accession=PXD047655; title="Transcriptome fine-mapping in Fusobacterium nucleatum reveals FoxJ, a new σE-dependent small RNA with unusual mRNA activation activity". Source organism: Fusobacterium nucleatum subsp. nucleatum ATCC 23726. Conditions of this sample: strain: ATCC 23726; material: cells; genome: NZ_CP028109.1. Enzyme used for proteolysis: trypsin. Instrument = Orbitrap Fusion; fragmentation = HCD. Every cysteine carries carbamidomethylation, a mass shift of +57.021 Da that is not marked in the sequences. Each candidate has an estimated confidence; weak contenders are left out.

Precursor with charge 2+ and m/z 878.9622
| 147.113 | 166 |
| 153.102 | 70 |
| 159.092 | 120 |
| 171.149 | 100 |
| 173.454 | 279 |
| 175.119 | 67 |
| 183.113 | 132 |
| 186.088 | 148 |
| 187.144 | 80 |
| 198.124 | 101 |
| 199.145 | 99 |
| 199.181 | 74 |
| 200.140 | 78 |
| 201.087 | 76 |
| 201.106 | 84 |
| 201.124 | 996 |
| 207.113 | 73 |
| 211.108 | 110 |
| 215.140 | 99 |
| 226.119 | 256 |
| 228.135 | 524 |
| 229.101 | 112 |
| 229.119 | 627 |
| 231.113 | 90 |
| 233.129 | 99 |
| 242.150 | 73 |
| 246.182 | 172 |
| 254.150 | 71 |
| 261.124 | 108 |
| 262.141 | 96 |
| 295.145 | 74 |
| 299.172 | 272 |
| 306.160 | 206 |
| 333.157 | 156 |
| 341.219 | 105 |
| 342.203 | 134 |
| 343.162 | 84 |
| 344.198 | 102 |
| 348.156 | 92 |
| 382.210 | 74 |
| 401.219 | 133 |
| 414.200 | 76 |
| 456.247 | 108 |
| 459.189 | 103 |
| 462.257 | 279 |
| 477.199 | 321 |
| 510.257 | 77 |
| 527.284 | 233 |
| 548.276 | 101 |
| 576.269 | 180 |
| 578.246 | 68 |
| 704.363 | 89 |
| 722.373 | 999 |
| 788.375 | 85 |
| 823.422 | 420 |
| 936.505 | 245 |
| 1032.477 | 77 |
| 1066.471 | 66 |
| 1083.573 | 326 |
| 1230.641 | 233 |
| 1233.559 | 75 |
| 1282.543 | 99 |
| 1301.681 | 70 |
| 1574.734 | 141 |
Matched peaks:
147.113	y_1 +K
246.182	y_2 +V
462.257	y_4 +SE
722.373	y_6 +PY
823.422	y_7 +T
936.505	y_8 +L
1083.573	y_9 +F
1230.641	y_10 +F
1301.681	y_11 +A
229.119	b_2 +DI
342.203	b_3 +L
456.247	b_4 +N
527.284	b_5 +A
704.363	y_6-H2O
211.108	b_2-H2O
510.257	b_5-NH3
201.124	a_2
186.088	int. NA
187.144	int. LT-CO
200.140	int. LN-CO
215.140	int. LT
228.135	int. LN
233.129	int. PY-CO
261.124	int. PY
295.145	int. FF
299.172	int. LNA
333.157	int. NAF
341.219	int. ILN
348.156	int. PYS
477.199	int. PYSE
576.269	int. PYSEV
Rank 1: DILNAFFLTPYSEVK
Posterior probability: 0.99
Other possibilities: none found
Monoisotopic mass: 1755.9083 Da | Error: +0.9 ppm | Intensity explained: 69% | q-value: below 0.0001 | Source protein: Uracil-DNA glycosylase (ung, Q8R634) | Residues: 43-57 | Organism: Fusobacterium nucleatum